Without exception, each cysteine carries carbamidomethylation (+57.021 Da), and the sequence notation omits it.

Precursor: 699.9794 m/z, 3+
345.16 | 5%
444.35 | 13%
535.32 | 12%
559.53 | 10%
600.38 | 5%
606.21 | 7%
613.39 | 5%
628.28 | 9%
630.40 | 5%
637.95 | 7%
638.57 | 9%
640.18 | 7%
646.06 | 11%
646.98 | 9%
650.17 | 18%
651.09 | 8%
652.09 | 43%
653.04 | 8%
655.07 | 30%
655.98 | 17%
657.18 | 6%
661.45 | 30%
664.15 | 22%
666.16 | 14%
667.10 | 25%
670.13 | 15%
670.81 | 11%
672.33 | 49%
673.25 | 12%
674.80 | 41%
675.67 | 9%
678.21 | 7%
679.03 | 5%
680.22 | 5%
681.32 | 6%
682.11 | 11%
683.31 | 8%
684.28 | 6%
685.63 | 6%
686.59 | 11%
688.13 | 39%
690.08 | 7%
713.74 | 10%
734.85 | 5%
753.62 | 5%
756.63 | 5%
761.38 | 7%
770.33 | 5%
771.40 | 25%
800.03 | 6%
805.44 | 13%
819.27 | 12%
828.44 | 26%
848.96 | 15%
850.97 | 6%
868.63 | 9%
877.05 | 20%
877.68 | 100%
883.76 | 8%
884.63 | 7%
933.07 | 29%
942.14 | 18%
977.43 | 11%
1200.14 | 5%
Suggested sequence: GSAEGSS[+79.9663]DEEGKLVIDEPAK
Match confidence: 90%
Next best: GSAEGS[+79.9663]SDEEGKLVIDEPAK (confidence 5%)
Mods: phosphorylation on S7
Elemental formula: C83H137N22O39P
Calculated mass: 2096.9151 Da
Precursor error: +0.6 ppm
Intensity explained: 40%
Backbone bonds with an ion: 10 of 19
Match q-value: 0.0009
Organism: Mus musculus
Precursor neutral mass: 2096.916 Da
Residues whose order the peaks leave open: G1-S2, S7-E10, G11-L13, E17-K20
Annotation for the leading candidate:
  345.16 b4
  444.35 y4
  535.32 y10++
  628.28 a7 or y17+++
  652.09 y18+++
  664.15 b13++ or y12++
  672.33 y6
  713.74 b14++
  756.63 y14-H3PO4++
  761.38 b15-H2O++
  770.33 b15++
  771.40 y7
  800.03 y15-H3PO4++
  805.44 y14++
  848.96 y15++
  877.68 y16++
  942.14 y17++
  977.43 y18++

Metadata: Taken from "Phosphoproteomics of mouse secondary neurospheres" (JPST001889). The specimen is from Mus musculus. Sample conditions: material: secondary neurospheres (neural stem cells). Peptides were generated by digestion with trypsin. The mass spectrometer used for acquisition was LTQ Orbitrap. Fragment masses are of low resolution, good to about 0.5 m/z.